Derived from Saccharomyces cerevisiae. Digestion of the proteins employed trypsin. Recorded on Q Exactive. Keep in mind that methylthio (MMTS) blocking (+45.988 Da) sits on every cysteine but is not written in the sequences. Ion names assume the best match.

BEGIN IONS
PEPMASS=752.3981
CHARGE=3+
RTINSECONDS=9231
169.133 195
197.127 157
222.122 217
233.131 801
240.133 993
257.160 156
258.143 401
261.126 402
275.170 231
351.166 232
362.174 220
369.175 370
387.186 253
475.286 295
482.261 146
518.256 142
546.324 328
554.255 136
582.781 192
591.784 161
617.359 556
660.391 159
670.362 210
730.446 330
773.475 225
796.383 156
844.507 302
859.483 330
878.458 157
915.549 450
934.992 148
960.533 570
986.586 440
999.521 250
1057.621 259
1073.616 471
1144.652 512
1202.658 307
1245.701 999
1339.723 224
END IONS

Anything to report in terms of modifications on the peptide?
No, there is none to report.

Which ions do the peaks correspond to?
240.133 b2-H2O, 257.160 y2-H2O, 258.143 b2, 275.170 y2, 369.175 b3-H2O, 387.186 b3, 475.286 y4, 482.261 b4-H2O, 518.256 b9-H2O²⁺, 546.324 y5, 582.781 b10-H2O²⁺, 591.784 b10²⁺, 617.359 y6, 670.362 y12²⁺, 730.446 y7, 859.483 y8, 878.458 y16²⁺, 934.992 y17²⁺, 960.533 y9, 999.521 y18²⁺, 1073.616 y10, 1202.658 y11, 1339.723 y12

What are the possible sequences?
EKELESSIHELTEIAASLQK
ID confidence: 0.99

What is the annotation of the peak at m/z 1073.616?
Identity of m/z 1073.616: y10 - the last 10 residues (LTEIAASLQK), charge 1+.

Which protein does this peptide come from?
Transcriptional activator of sulfur metabolism MET4 (MET4, P32389), residues 611 to 630.

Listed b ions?
b2, b3 and b10.

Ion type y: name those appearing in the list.
y2, y4, y5, y6, y7, y8, y9, y10, y11, y12, y16, y17 and y18.